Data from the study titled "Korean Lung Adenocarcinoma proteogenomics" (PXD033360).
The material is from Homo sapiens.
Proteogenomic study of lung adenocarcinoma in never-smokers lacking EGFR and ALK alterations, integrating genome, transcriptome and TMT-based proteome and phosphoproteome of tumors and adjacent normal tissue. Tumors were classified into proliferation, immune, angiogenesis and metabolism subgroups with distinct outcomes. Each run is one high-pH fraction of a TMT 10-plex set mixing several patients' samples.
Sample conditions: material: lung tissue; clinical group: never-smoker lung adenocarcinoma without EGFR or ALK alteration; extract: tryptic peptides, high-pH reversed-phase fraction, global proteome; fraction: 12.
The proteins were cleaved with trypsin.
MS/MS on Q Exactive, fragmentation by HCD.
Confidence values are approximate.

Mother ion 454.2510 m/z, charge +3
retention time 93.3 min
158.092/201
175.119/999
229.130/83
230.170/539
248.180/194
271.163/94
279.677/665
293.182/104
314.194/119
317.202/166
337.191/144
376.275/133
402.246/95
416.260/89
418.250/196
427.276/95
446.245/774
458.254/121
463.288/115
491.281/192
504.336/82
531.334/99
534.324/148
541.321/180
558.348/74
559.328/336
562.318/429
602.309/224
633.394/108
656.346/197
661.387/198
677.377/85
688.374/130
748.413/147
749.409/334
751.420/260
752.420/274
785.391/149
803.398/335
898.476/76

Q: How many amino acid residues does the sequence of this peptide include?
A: Peptide length = 9 residues.

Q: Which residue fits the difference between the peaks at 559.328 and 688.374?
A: That is a gap of 129.046, so it matches glutamate (E) (residue mass 129.043).

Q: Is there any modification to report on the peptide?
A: Yes, this peptide carries a TMT 6/10/11-plex tag on the N-terminus.

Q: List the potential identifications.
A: [TMT6plex]-SELEDNIRR
How sure: 0.99

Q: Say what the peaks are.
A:
* 175.119 = y1
* 558.348 = y4
* 279.677 = y4++
* 337.191 = y5++
* 458.254 = y7++
* 317.202 = b1
* 446.245 = b2
* 559.328 = b3
* 688.374 = b4
* 803.398 = b5
* 158.092 = y1-NH3
* 314.194 = y2-NH3
* 427.276 = y3-NH3
* 271.163 = y4-NH3++
* 656.346 = y5-NH3
* 898.476 = y7-NH3
* 541.321 = b3-H2O
* 785.391 = b5-H2O
* 418.250 = a2
* 531.334 = a3
* 230.170 = whole tag

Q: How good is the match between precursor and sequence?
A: Computed m/z 454.2509, giving +0.2 ppm error.

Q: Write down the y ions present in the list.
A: y1, y4, y5 and y7.

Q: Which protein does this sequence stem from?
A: Apolipoprotein L1 (APOL1, O14791), residues 149 to 157.